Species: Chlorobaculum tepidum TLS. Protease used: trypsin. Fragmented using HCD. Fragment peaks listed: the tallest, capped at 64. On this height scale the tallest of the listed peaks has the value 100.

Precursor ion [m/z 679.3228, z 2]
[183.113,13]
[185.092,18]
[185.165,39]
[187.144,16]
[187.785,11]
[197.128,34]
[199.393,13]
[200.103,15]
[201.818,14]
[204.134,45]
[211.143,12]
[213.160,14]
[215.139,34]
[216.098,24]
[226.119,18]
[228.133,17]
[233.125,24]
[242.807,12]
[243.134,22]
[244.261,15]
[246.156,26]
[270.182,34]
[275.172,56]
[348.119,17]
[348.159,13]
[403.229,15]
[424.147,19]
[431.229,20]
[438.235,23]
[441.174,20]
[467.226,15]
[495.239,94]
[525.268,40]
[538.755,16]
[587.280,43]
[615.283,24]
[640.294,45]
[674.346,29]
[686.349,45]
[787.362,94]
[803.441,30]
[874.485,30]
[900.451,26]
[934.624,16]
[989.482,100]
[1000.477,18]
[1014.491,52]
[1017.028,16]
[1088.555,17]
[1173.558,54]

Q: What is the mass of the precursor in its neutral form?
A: 1356.631 Da; that is (m/z − 1.00728) times 2.

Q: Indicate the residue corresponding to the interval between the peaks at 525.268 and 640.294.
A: The two peaks differ by 115.026; this matches aspartate (D), residue mass 115.027.

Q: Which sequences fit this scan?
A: SGAQNLFDSYAGK
Confidence: 99%
Lower-ranked matches: n/a

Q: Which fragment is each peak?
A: 787.362 (y7), 275.172 (y3), 1014.491 (y9), 204.134 (y2), 640.294 (y6), 525.268 (y5), 900.451 (y8), 216.098 (b3), 438.235 (y4), 441.174 (b5-17)

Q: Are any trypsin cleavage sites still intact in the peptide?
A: Count: 0.

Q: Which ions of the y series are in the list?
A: y2, y3, y4, y5, y6, y7, y8 and y9.